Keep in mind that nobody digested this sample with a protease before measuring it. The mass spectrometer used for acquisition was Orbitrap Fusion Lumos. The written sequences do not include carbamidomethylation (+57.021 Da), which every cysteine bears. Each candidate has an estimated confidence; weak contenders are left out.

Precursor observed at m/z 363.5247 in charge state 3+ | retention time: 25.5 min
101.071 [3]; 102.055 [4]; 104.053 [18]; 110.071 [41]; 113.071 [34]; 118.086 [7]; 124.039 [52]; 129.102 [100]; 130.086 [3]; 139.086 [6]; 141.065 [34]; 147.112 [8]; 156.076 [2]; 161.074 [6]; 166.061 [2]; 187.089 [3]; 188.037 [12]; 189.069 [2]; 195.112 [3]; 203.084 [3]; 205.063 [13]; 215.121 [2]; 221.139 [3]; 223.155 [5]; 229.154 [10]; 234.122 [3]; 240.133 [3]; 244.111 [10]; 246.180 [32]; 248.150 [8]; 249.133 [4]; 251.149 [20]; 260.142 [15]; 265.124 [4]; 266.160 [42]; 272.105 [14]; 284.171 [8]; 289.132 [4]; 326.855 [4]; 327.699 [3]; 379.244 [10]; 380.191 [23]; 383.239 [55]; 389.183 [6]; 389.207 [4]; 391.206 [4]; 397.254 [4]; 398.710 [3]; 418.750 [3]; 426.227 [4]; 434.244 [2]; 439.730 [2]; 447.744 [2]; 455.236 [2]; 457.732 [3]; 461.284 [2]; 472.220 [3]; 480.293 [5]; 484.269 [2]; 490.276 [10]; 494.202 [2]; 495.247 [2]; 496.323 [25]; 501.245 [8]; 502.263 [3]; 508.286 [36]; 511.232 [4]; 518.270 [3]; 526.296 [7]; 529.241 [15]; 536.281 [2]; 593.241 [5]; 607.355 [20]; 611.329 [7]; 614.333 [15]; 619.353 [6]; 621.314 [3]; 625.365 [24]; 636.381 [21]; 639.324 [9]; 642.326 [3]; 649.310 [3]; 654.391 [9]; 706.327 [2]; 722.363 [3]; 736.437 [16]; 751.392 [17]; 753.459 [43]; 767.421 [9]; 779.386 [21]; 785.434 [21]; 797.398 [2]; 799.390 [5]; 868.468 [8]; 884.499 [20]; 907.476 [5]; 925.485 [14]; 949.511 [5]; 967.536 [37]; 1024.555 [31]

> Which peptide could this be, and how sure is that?
GM[Oxidation]MKELHKV (very strong, 99%)

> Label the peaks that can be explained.
102.06,immonium E
104.05,immonium M
110.07,immonium H
118.09,y1
141.07,b2-CH4SO
205.06,b2
229.15,y2-NH3
246.18,y2
272.11,b3-CH4SO
379.24,internal LHK
380.19,internal ELH
383.24,y3
389.18,internal MKE
434.24,y7-NH3²⁺
496.32,y4
508.29,internal KELH
529.24,b5-CH4SO
593.24,b5
607.36,y5-H2O
625.37,y5
642.33,b6-CH4SO
706.33,b6
736.44,y6-NH3
753.46,y6
779.39,b7-CH4SO
884.50,y7
907.48,b8-CH4SO
967.54,y8-CH4SO

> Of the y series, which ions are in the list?
y1, y2, y3, y4, y5, y6 and y7.